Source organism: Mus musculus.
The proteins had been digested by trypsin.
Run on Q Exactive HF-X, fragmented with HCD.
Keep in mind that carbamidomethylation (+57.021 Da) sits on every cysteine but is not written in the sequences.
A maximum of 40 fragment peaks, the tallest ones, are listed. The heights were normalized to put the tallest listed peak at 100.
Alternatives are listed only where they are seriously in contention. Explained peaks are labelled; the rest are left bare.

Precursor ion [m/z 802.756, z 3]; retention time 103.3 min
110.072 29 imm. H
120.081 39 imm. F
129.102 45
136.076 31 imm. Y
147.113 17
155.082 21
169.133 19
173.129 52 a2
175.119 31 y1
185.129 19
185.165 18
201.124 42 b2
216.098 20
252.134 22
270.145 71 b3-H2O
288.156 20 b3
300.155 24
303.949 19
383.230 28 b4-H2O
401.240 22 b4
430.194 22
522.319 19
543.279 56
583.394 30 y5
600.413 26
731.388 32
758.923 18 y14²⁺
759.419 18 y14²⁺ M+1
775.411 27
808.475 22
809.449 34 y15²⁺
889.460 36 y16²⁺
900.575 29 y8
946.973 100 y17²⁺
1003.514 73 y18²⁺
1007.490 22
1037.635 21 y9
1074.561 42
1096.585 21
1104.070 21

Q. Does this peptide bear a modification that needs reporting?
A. No reportable modification.

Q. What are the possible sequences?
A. LSSIIDCTGTASYHGFLPVLVR
Assignment confidence: 99%

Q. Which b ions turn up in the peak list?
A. b2, b3 and b4.

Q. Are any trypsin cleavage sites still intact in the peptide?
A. No missed cleavages.

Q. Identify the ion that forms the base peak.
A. The signal at m/z 946.973 corresponds to y17²⁺, namely the last 17 residues (DCTGTASYHGFLPVLVR), charge 2+.